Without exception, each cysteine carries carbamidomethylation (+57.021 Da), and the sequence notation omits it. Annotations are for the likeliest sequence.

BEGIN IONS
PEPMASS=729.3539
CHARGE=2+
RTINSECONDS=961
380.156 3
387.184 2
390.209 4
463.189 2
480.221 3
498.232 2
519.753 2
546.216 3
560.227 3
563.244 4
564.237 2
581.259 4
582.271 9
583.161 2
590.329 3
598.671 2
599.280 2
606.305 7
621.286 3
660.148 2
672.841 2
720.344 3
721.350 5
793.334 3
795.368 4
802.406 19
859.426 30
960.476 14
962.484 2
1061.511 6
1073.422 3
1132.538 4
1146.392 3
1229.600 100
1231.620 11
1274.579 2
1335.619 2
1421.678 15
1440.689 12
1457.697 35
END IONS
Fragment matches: 380.156: b4-NH3 | 390.209: y4 | 480.221: b5-H2O | 498.232: b5 | 581.259: b6-H2O | 590.329: y6 | 599.280: b6 | 606.305: y13-H2O(2+) | 720.344: prec-H2O(2+) | 802.406: y8 | 859.426: y9 | 960.476: y10 | 1061.511: y11 | 1229.600: y13 | 1457.697: prec
Best hit: NNPATTGPDVTTGGR [99%]
Modified residues: none
Elemental formula: C58H96N20O24
Matched intensity: 69%
Peptide ends: one end was not made by the enzyme
Order taken from the database: P3-A4, P8-D9, V10-T11, T12-R15

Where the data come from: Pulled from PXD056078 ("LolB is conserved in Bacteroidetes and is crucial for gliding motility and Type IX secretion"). Species: Flavobacterium johnsoniae. Cleaved with trypsin. Source instrument: timsTOF Pro.